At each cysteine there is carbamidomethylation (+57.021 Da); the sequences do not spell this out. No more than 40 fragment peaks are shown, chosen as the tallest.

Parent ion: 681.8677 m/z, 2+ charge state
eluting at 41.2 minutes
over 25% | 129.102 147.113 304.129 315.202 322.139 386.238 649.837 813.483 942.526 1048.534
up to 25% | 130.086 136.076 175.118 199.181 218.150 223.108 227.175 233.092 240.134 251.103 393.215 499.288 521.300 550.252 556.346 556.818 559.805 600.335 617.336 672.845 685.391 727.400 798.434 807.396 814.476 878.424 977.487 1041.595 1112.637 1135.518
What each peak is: [(147.113, "y1"), (218.150, "y2"), (315.202, "y3"), (386.238, "y4"), (556.346, "y6"), (685.391, "y7"), (813.483, "y8"), (942.526, "y9"), (1041.595, "y10"), (521.300, "y10 2+"), (1112.637, "y11"), (556.818, "y11 2+"), (600.335, "y12 2+"), (251.103, "b2"), (322.139, "b3"), (550.252, "b5"), (807.396, "b7"), (878.424, "b8"), (977.487, "b9"), (1048.534, "b10"), (129.102, "y1-H2O"), (130.086, "y1-NH3"), (233.092, "b2-H2O"), (304.129, "b3-H2O"), (223.108, "a2"), (240.134, "internal APA"), (136.076, "Y immonium")]
Proposed peptide: YSAVEKEAVAPAK - 99%
Theoretical neutral mass: 1361.7191 Da
Explained intensity: 76%
Bonds covered: 12 of 12
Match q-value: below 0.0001
Order not fixed by the main ion series: none

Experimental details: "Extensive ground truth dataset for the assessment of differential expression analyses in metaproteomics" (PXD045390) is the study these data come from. The digestion used trypsin. The measurements used Orbitrap Exploris 480 as the mass spectrometer and HCD for fragmentation.